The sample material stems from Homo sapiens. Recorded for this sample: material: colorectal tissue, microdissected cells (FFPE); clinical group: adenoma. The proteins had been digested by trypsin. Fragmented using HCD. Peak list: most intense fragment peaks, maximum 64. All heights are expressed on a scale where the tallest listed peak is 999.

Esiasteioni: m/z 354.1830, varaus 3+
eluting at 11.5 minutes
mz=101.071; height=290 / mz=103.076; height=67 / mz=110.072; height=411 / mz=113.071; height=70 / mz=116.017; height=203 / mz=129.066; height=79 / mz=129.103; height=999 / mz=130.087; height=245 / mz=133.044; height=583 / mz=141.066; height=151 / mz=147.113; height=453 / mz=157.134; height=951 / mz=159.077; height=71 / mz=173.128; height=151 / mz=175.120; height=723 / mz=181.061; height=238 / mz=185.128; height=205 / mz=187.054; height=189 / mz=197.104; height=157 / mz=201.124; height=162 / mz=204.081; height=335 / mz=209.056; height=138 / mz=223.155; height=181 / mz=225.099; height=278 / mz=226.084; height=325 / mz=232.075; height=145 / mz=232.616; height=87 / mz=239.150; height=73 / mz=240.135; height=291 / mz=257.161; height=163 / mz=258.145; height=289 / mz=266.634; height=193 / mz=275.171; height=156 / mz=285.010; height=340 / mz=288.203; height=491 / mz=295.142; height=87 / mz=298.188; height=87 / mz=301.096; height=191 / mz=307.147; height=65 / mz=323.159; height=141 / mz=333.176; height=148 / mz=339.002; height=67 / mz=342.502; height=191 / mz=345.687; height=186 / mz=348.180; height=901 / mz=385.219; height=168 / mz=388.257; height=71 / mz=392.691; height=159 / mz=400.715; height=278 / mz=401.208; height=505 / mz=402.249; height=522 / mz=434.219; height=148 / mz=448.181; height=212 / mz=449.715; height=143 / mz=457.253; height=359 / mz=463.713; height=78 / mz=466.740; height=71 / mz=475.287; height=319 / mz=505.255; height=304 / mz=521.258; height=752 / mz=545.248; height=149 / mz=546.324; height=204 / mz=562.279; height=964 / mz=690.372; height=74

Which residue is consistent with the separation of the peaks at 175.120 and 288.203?
Delta = 113.083; match: leucine or isoleucine (L/I) (residue mass 113.084).

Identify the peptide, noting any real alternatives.
QNQKC(cam)NLR
Estimated probability: 99%

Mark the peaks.
562.28 [y4], 348.18 [parent-H2O+++], 175.12 [y1], 133.04 [Imm-C(cam)], 402.25 [y3], 401.21 [y6-NH3++], 288.20 [y2], 226.08 [b2-NH3], 101.07 [a1], 225.10 [b2-H2O], 345.69 [y5++], 385.22 [y3-NH3], 545.25 [y4-NH3], 690.37 [y5], 466.74 [y7++]

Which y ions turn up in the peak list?
y1, y2, y3, y4, y5 and y7.

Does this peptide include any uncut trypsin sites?
Yes, 1; the enzyme did not cut after K4.